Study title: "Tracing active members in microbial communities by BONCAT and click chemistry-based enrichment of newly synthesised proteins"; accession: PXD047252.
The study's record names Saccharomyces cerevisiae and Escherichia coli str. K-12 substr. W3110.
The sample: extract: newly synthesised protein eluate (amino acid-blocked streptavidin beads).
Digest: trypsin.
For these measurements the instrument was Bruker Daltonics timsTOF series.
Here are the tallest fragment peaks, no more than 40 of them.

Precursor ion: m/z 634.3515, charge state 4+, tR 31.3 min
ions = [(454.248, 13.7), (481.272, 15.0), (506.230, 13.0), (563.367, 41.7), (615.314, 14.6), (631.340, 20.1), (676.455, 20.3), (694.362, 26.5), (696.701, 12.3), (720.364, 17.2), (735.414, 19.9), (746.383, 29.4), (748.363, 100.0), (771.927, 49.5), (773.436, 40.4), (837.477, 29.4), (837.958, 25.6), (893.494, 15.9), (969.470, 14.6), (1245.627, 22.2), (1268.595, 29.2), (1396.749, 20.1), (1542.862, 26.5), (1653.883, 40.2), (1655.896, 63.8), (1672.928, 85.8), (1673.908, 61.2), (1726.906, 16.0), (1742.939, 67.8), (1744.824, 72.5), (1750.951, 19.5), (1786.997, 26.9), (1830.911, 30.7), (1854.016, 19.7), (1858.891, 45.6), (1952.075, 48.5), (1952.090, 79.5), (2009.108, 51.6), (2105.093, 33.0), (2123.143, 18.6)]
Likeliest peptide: AVAAVNGPIAQALIGKDAKDQAGIDK
Assignment confidence: toss-up, 60%
Explained peaks:
631.340 y6
1245.627 y12
1542.862 y15
771.927 y15++
1952.075 y19
2009.108 y20
2123.143 y21
1653.883 y16-NH3
Probably mixed in: RYEGEIIQSDRPGENILLFKR, 4+, precursor 634.09. Ions: y4 563.367, y5 676.455, b6 748.363, b15 1744.824